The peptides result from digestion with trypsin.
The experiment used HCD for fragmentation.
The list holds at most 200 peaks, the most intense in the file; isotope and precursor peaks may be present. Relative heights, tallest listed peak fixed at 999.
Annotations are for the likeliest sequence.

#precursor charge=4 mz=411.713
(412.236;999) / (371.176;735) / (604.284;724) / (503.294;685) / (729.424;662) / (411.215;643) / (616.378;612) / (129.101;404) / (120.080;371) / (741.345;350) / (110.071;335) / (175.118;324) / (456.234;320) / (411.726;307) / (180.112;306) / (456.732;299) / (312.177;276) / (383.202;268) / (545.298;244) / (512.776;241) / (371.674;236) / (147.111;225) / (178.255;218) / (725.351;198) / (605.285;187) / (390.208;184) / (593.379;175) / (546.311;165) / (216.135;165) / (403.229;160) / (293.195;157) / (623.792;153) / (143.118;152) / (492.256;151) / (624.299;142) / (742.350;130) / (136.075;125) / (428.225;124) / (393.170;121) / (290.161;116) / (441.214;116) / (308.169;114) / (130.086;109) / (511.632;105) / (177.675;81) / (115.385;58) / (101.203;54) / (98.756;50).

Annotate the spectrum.
175.118 [y1] | 312.177 [y2] | 441.214 [y3] | 604.284 [y4] | 741.345 [y5] | 371.176 [y5++] | 456.234 [y7++] | 512.776 [y8++] | 216.135 [b2] | 492.256 [b4] | 110.071 [imm. H] | 120.080 [imm. F] | 136.075 [imm. Y] | 371.674 [y5++ isotope] | 456.732 [y7++ isotope] | 605.285 [y4 isotope] | 742.350 [y5 isotope]

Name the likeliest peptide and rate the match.
SKFEQLGIHYEHR [confident]

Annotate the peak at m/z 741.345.
mz=741.345; ion=y5; description=the last 5 residues (HYEHR), charge 1+